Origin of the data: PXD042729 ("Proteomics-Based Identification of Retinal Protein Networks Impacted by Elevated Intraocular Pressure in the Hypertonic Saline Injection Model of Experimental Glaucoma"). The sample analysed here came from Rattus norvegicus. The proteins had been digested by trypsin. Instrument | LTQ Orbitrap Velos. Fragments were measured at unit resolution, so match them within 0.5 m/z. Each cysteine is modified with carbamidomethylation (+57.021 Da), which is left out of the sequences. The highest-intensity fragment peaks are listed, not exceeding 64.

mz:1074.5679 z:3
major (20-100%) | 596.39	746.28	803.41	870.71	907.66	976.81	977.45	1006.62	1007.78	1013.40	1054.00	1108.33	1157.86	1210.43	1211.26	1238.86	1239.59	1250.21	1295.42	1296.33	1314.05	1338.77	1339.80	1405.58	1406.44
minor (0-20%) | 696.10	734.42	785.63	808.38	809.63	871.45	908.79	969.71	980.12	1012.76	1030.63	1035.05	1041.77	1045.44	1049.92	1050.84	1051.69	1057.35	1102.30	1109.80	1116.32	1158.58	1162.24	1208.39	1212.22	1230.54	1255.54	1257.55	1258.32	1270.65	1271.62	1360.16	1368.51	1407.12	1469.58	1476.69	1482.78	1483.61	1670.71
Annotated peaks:
| m/z | ion |
|---|---|
| 596.39 | y6+ |
| 808.38 | y8+ |
| 907.66 | y9+ |
| 1006.62 | y10+ |
| 1338.77 | y13+ |
| 870.71 | y16++ |
| 976.81 | y18++ |
| 1210.43 | y22++ |
| 1238.86 | y23++ |
| 1295.42 | y24++ |
| 1405.58 | y26++ |
| 1469.58 | y27++ |
| 980.12 | y27+++ |
| 746.28 | b7+ |
| 803.41 | b8+ |
| 1270.65 | b12+ |
| 1482.78 | b14+ |
| 1257.55 | b23++ |
| 1314.05 | b24++ |
| 908.79 | y9+ isotope |
| 1007.78 | y10+ isotope |
| 1339.80 | y13+ isotope |
Peptide: ANVKGYLGPEQLPDCLKGCDVVVIPAGVPR
Assignment confidence: confident, 99%
PTMs: only the fixed ones; Theoretical neutral mass: 3220.6737 Da; Matched intensity: 48%; Bond coverage: 13 of 29; Precursor neutral mass: 3220.682 Da; Residues the ladder does not order: A1-V3, G5-Y6, P9-L12, P13-D14, C15-K17, G18-D20, P25-R30